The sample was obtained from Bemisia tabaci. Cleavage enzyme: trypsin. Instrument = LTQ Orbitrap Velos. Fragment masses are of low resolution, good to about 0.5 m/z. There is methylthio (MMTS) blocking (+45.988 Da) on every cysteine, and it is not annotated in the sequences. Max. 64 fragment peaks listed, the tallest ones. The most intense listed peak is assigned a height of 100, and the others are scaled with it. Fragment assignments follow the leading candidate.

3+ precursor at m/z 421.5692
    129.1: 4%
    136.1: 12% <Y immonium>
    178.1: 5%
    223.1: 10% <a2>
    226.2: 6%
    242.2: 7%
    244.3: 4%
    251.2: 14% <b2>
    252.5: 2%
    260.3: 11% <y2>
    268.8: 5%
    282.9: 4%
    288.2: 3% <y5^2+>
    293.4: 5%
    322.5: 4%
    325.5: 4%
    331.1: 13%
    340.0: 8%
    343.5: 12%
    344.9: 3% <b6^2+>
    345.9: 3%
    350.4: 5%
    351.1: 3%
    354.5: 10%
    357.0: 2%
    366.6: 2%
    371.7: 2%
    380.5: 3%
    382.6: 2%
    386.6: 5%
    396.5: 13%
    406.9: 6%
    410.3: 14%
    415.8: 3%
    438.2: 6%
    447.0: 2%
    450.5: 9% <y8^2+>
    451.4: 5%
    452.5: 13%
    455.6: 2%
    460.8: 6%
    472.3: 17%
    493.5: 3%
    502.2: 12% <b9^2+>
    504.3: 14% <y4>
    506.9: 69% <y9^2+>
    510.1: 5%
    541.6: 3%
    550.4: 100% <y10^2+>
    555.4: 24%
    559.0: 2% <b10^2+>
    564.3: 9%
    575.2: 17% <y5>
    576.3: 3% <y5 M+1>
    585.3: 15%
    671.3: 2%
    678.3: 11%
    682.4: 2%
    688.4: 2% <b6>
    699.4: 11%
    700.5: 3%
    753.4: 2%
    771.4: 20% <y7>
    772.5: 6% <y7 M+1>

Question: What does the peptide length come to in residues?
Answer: 11 residues in total.

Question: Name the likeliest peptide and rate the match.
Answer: YSLKPVADELK (0.99)

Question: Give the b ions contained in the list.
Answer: b2, b6, b9 and b10.